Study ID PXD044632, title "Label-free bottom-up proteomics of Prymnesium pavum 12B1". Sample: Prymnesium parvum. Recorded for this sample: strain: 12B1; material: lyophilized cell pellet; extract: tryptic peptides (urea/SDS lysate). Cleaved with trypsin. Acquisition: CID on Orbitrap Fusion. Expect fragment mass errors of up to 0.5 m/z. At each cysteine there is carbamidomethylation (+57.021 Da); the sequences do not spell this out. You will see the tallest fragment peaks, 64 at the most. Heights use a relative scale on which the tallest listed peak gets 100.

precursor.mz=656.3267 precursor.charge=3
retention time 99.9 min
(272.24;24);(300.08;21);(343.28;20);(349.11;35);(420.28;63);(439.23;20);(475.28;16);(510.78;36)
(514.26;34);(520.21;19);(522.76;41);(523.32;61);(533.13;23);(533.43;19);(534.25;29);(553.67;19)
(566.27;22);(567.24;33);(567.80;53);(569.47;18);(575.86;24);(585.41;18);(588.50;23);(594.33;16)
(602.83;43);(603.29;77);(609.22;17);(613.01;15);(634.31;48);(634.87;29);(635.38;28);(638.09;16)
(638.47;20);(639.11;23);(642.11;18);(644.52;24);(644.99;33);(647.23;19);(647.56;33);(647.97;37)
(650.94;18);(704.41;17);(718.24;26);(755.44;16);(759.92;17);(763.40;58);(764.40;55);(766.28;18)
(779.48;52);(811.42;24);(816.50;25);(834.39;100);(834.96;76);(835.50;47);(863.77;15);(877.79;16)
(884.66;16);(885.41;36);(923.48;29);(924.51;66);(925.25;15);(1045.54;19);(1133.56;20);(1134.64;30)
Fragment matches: 349.11 -> y3 | 420.28 -> y4 | 533.43 -> y5 | 634.31 -> y6 | 763.40 -> y7 | 522.76 -> y10 2+ | 588.50 -> y11 2+ | 300.08 -> b2 | 566.27 -> b4 | 923.48 -> b7 | 510.78 -> b8 2+ | 1133.56 -> b9 | 567.24 -> b9 2+ | 603.29 -> b10 2+ | 272.24 -> a2 | 834.39 -> y8 or y15 2+
Peptide matches: {"WIEHPEMPLAETLAMAK": "confident"}
Mods: none | Calculated mass: 1965.9692 Da | Mass error: -5.6 ppm | Share of listed intensity explained: 33% | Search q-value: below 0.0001 | Source protein: D-xylose 1-dehydrogenase (NADP(+), D-xylono-1,5-lactone-forming) (AB1Y20_015393, A0AB34K0R3) | Species: Prymnesium parvum | Precursor neutral mass: 1965.958 Da | Stretches of unproven order: W1-I2, E3-H4, P5-E6, M15-K17